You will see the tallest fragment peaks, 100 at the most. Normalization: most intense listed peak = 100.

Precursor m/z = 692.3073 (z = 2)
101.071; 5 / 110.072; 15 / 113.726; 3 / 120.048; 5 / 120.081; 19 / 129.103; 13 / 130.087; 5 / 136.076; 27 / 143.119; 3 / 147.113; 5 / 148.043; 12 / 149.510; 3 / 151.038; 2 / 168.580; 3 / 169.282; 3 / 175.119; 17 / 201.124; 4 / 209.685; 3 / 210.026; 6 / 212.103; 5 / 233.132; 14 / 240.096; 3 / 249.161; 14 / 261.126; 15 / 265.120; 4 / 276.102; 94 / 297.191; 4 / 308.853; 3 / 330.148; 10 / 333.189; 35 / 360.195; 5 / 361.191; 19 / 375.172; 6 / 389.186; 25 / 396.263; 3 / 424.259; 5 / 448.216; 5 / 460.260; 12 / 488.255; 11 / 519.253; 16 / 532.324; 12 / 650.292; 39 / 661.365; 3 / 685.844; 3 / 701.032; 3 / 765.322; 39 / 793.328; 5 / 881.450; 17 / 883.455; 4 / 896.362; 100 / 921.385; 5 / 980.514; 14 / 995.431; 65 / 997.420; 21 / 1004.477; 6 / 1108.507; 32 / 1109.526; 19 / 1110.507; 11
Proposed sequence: GAM(ox)IVMDMADSAR, almost certain
Modified residues: oxidation on M3
Formula: C54H94N16O20S3
Precursor mass error: +0.6 ppm
Matched intensity: 65%
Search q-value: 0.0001
Species: Helicobacter pylori
Peak identities:
m/z 175.119: y1
m/z 333.189: y3
m/z 448.216: y4
m/z 519.253: y5
m/z 650.292: y6
m/z 765.322: y7
m/z 896.362: y8
m/z 995.431: y9
m/z 1108.507: y10
m/z 276.102: b3
m/z 389.186: b4
m/z 488.255: b5
m/z 212.103: b3-CH4SO
m/z 424.259: b5-CH4SO
m/z 101.071: a2
m/z 361.191: a4
m/z 460.260: a5
m/z 233.132: internal M(ox)I-CO
m/z 261.126: internal M(ox)I
m/z 360.195: internal M(ox)IV

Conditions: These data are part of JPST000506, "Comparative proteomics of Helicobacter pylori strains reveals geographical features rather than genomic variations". Sample conditions: organism: Helicobacter pylori. Proteins were cut into peptides with trypsin.